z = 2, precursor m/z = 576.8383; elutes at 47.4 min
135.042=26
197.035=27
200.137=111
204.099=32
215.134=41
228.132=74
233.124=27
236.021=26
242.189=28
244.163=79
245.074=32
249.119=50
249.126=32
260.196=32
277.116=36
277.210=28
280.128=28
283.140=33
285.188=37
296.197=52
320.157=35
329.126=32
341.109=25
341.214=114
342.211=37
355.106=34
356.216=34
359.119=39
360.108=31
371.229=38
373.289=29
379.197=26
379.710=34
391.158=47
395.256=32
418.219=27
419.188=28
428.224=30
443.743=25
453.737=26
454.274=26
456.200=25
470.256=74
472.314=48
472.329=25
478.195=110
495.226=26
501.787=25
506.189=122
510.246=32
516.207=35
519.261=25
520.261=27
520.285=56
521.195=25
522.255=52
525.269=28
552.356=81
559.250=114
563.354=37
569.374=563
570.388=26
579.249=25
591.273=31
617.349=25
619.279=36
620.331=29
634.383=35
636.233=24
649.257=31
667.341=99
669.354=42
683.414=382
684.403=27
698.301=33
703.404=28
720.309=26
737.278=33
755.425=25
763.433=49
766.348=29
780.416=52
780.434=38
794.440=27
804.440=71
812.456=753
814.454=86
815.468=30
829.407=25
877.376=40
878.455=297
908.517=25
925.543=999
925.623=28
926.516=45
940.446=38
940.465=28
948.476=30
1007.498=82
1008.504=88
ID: [+57.0215]-GLIENPALLR
Probability correct: 70%
Next best: none found
What each peak is: 925.543 -> y8, 812.456 -> y7, 569.374 -> y5, 683.414 -> y6, 341.214 -> b3, 200.137 -> a2, 552.356 -> y5-17, 228.132 -> b2, 470.256 -> b4, 342.211 -> y6^2, 285.188 -> y5^2, 356.216 -> int. LIE, 283.140 -> int. NPA, 794.440 -> y7-18, 454.274 -> y8-18^2, 472.329 -> y4, 908.517 -> y8-17

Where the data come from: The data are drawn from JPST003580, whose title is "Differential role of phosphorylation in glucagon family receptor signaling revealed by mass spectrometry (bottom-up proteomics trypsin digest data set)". The sample was obtained from Homo sapiens. Recorded for this sample: strain: FreeStyle 293-F; material: cells; treatment: glucagon (1-29); dose: 1 µM; time: 10 min. Protease for the digest: trypsin.